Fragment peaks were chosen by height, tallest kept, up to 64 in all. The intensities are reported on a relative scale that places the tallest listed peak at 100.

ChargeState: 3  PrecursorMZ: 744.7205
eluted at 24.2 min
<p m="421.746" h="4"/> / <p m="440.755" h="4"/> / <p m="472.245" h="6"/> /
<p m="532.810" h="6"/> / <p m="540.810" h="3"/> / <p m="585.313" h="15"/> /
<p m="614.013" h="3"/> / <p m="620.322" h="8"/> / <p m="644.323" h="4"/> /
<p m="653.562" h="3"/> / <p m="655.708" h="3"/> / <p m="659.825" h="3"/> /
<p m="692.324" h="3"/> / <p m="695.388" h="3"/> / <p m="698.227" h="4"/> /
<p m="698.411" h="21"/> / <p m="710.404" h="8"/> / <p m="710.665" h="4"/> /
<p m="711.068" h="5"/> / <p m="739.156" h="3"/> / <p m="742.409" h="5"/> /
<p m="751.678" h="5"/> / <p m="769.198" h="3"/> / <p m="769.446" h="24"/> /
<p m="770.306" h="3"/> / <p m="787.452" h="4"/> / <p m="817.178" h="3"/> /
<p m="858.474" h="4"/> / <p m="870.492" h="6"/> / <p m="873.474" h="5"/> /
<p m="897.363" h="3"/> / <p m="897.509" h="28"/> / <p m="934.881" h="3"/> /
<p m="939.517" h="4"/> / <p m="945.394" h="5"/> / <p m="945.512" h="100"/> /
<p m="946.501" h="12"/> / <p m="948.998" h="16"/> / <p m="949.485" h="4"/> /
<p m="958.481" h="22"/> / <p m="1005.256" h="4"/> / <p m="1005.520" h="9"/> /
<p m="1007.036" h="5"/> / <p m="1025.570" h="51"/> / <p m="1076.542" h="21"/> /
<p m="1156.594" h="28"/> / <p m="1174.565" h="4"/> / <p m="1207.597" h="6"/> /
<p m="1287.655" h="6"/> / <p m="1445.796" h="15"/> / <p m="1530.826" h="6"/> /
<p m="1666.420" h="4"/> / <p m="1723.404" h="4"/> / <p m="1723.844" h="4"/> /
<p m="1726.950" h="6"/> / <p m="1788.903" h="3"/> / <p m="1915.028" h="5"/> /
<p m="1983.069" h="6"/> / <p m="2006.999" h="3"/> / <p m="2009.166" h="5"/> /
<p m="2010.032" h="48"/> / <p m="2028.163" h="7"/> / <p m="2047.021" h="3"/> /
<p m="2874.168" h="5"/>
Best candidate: SRLDLIAQQMMPEVRGALFG
Match confidence: strong
Other contenders: none in contention
Mods: none | Chemical formula: C97H162N28O28S2 | Theoretical neutral mass: 2231.1555 Da | Share of listed intensity explained: 59% | Bond coverage: 9 of 19 | Protein match: V-type proton ATPase subunit E 1 (Atp6v1e1, P50518) | Residues: 198-217 | Neutral mass: 2231.140 Da
Assigned peaks: b4 472.245, b11++ 644.323, y12-NH3++ 659.825, b6 698.411, b7 769.446, b8 897.509, y9 945.512, b17++ 948.998, b18++ 1005.520, b9 1025.570, y10 1076.542, b10 1156.594, y11 1207.597, b11 1287.655, b18 2010.032

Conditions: Organism: Mus musculus. The experiment did not involve protease digestion of the sample. Acquisition instrument: timsTOF Pro.